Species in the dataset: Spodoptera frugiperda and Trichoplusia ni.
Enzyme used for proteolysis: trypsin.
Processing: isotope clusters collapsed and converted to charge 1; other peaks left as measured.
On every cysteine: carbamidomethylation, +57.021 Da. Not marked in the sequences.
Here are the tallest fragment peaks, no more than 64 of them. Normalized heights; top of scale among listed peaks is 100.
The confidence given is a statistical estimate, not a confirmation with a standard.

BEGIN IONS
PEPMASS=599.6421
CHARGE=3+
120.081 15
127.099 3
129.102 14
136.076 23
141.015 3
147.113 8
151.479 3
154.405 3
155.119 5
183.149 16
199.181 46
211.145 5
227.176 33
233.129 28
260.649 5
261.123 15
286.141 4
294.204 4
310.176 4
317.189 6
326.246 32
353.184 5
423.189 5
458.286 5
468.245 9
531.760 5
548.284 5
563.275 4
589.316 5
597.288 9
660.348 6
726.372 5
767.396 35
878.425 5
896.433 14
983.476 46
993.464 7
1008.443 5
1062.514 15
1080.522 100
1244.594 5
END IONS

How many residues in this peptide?
16 amino acid residues.

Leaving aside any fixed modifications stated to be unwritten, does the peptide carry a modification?
Negative.

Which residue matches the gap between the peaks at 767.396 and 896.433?
Observed 129.037, residue mass 129.043, matched to glutamate (E).

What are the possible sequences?
  IIVMPYPSEGLESAYK, 99%

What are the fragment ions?
147.11  y1
310.18  y2
468.25  y4
597.29  y5
767.40  y7
896.43  y8
983.48  y9
1080.52  y10
227.18  b2
326.25  b3
129.10  y1-18
878.43  y8-18
1062.51  y10-18
531.76  y10-18(2+)
199.18  a2
233.13  int PY-28
261.12  int PY
136.08  Imm-Y